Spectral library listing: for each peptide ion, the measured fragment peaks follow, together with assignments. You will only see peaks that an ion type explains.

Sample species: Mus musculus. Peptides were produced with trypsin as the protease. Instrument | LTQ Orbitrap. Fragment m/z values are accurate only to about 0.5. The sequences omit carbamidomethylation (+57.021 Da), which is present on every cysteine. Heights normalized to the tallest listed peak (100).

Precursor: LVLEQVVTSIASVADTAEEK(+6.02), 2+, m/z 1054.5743
482.36 9 y4
583.52 16 b5 or y5
680.36 7 y6-H2O
698.48 43 y6
751.37 15 y7-H2O
769.53 100 y7
781.50 13 b7
864.49 13 b8-H2O
868.53 21 y8
882.72 7 b8
937.54 8 y9-H2O
951.60 12 b9-H2O
955.43 94 y9
1026.52 74 y10
1139.70 21 y11
1153.62 49 b11
1226.78 23 y12
1240.71 7 b12
1327.88 20 y13
1339.74 20 b13
1392.84 21 b14-H2O
1426.91 15 y14
1525.89 10 y15 or b15
1626.81 11 b16
1679.98 11 b17-H2O
Est. probability: 99%

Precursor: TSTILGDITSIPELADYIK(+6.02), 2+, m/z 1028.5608
615.32 4 y5
783.37 6 b8-H2O
801.43 4 b8
827.48 3 y15++
902.44 7 b9
954.65 100 y8
955.56 21 y8 13C
989.77 7 b10
1067.69 22 y9
1068.79 3 y9 13C
1084.61 38 b11-H2O
1085.77 4 b11-H2O 13C
1102.48 10 b11
1103.31 6 b11 13C
1154.68 20 y10
1155.76 4 y10 13C
1255.79 23 y11
1256.91 3 y11 13C
1368.75 4 y12
1369.69 3 y12 13C
1483.77 6 y13
1494.79 3 b15-H2O
1541.05 7 y14
1541.98 3 y14 13C
Est. probability: 99%